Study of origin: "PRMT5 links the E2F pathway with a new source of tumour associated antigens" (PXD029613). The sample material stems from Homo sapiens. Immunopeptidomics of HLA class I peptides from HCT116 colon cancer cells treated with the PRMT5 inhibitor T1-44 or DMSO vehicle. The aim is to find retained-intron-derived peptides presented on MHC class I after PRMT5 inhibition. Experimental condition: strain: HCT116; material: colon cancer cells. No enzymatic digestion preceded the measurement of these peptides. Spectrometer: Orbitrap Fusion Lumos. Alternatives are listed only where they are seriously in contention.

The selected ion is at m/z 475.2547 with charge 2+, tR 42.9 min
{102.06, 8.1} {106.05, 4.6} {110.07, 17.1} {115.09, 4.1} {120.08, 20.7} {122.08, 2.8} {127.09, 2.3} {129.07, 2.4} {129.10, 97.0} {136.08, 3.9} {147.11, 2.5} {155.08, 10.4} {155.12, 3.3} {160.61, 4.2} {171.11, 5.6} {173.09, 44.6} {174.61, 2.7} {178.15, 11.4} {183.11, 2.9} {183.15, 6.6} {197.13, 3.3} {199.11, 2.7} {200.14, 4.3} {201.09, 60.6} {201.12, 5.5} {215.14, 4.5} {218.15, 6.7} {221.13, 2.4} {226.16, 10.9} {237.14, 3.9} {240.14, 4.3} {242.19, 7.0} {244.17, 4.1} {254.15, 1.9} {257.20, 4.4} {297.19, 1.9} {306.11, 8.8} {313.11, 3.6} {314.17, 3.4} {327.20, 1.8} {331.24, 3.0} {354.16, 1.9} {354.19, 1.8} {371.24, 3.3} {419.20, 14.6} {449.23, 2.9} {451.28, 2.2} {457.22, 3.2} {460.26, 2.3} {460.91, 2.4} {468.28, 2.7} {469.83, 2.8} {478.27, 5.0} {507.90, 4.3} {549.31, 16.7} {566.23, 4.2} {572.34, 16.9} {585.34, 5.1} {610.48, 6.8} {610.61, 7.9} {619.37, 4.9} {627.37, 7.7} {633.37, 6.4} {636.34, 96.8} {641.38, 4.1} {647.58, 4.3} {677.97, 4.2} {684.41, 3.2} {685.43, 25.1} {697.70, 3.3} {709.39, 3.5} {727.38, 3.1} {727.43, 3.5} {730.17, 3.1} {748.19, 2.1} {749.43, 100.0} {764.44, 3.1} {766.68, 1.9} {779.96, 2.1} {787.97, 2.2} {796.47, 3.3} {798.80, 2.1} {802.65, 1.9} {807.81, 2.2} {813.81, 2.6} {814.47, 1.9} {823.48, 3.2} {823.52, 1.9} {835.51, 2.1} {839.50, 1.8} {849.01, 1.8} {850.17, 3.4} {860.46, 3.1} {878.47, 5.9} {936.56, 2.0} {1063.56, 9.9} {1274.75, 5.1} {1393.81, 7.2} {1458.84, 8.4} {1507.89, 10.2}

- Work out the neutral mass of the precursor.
  Neutral mass: 948.495 Da; formula: (m/z − 1.00728) × 2.

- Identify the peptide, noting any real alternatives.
  AEISAM[Oxidation]LKA, 0.99

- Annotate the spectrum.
  E immonium	102.06
a2	173.09
y2-H2O	200.14
b2	201.09
y2-NH3	201.12
y2	218.15
int. LK	242.19
int. SAM[Oxidation]	306.11
b3	314.17
y3	331.24
int. ISAM[Oxidation]	419.20
y4-H2O	460.26
y4	478.27
y5	549.31
y6-CH4SO	572.34
y6	636.34
y7-CH4SO	685.43
y7	749.43
y8-CH4SO	814.47
b8	860.46
y8	878.47